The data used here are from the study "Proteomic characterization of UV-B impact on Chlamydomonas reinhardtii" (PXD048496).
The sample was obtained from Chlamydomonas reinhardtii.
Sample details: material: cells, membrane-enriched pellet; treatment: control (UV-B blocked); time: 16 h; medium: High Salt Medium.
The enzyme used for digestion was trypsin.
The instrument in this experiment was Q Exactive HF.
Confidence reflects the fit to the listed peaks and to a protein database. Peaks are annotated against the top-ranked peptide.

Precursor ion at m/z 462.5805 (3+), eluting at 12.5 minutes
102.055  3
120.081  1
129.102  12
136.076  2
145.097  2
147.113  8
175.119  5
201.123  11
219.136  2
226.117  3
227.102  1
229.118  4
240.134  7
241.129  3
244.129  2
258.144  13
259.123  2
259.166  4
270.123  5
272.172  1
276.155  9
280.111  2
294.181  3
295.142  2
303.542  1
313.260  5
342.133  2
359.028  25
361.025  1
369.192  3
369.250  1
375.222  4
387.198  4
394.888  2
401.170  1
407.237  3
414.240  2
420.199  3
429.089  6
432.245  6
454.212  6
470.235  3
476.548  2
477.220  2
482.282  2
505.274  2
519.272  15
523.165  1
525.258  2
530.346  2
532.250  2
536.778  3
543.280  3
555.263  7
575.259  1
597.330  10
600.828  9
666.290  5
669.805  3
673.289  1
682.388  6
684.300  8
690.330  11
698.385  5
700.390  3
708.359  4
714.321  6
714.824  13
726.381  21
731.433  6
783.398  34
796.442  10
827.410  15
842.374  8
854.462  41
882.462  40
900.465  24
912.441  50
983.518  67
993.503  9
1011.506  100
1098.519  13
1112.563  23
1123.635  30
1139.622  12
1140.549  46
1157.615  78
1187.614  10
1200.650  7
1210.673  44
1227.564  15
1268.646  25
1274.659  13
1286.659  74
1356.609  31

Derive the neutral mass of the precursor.
Result 1384.720 Da; calc: (m/z − 1.00728) × 3.

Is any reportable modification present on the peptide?
No, nothing to report.

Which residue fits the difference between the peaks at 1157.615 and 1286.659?
A residue mass of 129.043, that of glutamate (E), matches the observed gap of 129.044.

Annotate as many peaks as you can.
147.113 = y1 +K; 276.155 = y2 +E; 375.222 = y3 +V; 432.245 = y4 +G; 690.330 = y6 +EE; 900.465 = y8 +PL; 1157.615 = y10 +TR; 1286.659 = y11 +E; 229.118 = b2 +VE; 1011.506 = b9; 129.102 = y1-H2O; 258.144 = y2-H2O; 543.280 = y5-H2O; 882.462 = y8-H2O; 1268.646 = y11-H2O; 993.503 = b9-H2O; 201.123 = a2; 983.518 = a9; 387.198 = internal ETR; 102.055 = imm E

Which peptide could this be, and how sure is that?
VETRPLEEGVEK [99%]

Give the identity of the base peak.
That's b9 at m/z 1011.506, in other words the first 9 residues (VETRPLEEG), charge 1+.

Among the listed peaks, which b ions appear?
b2 and b9.

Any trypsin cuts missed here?
Missed cleavages: none.